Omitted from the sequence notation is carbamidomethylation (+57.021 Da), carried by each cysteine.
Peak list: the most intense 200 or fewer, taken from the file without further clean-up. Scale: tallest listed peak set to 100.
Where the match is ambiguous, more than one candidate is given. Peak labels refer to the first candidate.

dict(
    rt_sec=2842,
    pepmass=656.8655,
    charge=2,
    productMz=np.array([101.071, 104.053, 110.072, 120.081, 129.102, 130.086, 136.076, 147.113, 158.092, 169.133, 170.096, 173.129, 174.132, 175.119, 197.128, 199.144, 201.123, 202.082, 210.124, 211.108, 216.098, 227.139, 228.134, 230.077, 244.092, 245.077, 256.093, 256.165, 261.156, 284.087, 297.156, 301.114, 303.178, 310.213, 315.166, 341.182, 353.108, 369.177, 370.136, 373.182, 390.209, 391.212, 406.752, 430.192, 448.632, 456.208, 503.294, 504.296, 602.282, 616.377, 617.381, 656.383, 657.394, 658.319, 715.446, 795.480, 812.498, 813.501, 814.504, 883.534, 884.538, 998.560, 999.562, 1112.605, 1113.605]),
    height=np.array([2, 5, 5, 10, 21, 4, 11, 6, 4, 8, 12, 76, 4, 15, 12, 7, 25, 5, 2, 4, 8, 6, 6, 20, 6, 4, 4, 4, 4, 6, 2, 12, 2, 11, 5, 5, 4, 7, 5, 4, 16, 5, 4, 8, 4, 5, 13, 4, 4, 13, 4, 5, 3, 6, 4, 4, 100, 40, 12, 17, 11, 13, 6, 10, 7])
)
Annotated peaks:
mz,ion
101.07,Imm-Q
158.09,y1-NH3
169.13,PV-CO internal
173.13,a2
174.13,a2 isotope
175.12,y1
197.13,PV internal
201.12,b2
202.08,ND-CO internal
216.10,SQ internal
228.13,LN internal
230.08,ND internal
297.16,b3-H2O
301.11,NDA internal
303.18,y2
310.21,PVL internal
315.17,b3
373.18,y3-NH3
390.21,y3
391.21,y3 isotope
406.75,y7^2
430.19,b4
503.29,y4
504.30,y4 isotope
616.38,y5
617.38,y5 isotope
715.45,y6
812.50,y7
813.50,y7 isotope
814.50,y7 2nd isotope
883.53,y8
884.54,y8 isotope
998.56,y9
999.56,y9 isotope
1112.61,y10
1113.61,y10 isotope
Likeliest peptide: SLNDAPVLISQR (prob. 0.99)
Modifications: none; Mass error: +1.4 ppm; Share of listed intensity explained: 75%; Bond coverage: 10 of 11; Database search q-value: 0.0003; From protein: Complement component C9 (C9, P48770); Protein's organism: Equus caballus; Observed mass: 1311.716 Da; Termini: one end was not made by the enzyme; Order not fixed by the main ion series: S1-L2

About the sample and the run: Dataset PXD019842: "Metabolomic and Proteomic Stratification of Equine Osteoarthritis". Organism of origin: Equus caballus. Recorded for this sample: material: synovial fluid; extract: ProteoMiner depleted. The enzyme used for digestion was trypsin. The mass spectrometer used for acquisition was Q Exactive.